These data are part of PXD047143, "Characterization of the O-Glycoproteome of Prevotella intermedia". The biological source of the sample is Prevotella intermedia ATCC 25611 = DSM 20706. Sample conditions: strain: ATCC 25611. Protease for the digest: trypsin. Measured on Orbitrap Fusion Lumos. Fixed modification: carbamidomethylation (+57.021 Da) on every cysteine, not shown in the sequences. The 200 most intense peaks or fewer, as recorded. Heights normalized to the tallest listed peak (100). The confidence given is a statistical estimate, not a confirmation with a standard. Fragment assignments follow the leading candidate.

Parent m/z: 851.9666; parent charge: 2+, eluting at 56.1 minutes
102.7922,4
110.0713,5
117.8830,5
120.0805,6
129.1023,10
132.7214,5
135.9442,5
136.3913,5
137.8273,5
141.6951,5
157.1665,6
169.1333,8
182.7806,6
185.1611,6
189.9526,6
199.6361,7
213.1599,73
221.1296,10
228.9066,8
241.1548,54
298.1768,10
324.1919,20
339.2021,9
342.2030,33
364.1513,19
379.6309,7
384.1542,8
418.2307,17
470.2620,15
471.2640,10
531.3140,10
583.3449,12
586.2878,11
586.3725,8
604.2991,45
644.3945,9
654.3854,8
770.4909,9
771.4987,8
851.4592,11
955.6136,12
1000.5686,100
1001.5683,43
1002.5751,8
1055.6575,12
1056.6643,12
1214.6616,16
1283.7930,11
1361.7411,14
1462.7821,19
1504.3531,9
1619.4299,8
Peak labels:
F immonium 120.08
y1-H2O 129.10
a2 213.16
b2 241.15
internal-VPT 298.18
b3-H2O 324.19
b3 342.20
internal-TFD 364.15
y4 418.23
internal-PTSAI 470.26
internal-PTSAI M+1 471.26
y5 531.31
internal-PTSAII 583.34
b5-H2O 586.29
b5 604.30
y6 644.39
y10 1000.57
y10 M+1 1001.57
y10 M+2 1002.58
y12 1214.66
y13 1361.74
y14 1462.78
Possible identities: {"(+26.02)-TLTFDVPTSAIIAEAK": "80%"}
Neutral mass: 1701.919 Da